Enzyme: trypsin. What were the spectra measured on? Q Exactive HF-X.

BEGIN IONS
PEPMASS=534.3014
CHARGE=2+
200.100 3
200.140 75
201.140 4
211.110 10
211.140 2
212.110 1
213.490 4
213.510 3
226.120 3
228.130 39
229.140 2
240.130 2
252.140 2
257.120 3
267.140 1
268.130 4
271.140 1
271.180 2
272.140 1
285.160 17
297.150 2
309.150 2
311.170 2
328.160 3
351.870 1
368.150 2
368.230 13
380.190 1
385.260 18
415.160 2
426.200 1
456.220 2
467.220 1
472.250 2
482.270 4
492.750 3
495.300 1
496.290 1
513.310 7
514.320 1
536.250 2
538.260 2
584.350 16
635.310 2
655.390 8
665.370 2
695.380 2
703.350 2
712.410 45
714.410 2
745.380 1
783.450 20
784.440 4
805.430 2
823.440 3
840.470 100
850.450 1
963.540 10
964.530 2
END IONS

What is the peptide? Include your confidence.
NLGAGAAQPLR (confidence 0.99)

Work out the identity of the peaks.
840.470 -> y9 | 200.140 -> a2 | 712.410 -> y7 | 228.130 -> b2 | 783.450 -> y8 | 385.260 -> y3 | 285.160 -> b3 | 584.350 -> y5 | 368.230 -> y3-NH3 | 211.110 -> b2-NH3 | 655.390 -> y6 | 513.310 -> y4 | 268.130 -> b3-NH3 | 226.120 -> internal-QP | 328.160 -> internal-GAAQ | 823.440 -> y9-NH3 | 271.180 -> y2-NH3 | 538.260 -> b7-NH3 | 695.380 -> y7-NH3 | 467.220 -> b6-NH3 | 267.140 -> b3-H2O | 271.140 -> internal-AAQ | 496.290 -> y4-NH3